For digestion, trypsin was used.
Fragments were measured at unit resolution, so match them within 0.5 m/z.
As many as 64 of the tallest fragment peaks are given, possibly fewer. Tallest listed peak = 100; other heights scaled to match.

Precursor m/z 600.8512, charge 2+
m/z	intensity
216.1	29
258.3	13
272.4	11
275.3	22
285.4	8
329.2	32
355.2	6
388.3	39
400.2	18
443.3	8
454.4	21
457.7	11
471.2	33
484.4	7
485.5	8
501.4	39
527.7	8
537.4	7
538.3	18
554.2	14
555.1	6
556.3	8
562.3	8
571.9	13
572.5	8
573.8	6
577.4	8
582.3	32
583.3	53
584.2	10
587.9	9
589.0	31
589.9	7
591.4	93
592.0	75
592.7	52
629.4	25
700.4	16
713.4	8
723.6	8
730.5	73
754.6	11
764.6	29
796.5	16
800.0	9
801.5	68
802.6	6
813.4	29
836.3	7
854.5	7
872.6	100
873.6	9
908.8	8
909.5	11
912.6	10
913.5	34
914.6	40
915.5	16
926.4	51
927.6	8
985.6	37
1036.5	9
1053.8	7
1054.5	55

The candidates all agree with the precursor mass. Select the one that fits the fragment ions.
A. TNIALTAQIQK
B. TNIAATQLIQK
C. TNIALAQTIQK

TNIAATQLIQK, listed as B. For the b and y ions, the match counts are 11 for A, 17 for B and 12 for C.

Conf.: 99%
Peak assignments: 216.1: b2, 275.3: y2, 329.2: b3, 388.3: y3, 400.2: b4, 443.3: a5, 471.2: b5, 501.4: y4, 591.4: p-H2O++, 592.7: p-NH3++, 629.4: y5, 700.4: b7, 713.4: y6-NH3, 730.5: y6, 796.5: b8-NH3, 801.5: y7, 802.6: y7 13C, 813.4: b8, 854.5: y8-H2O, 872.6: y8, 873.6: y8 13C, 909.5: b9-NH3, 985.6: y9, 1054.5: b10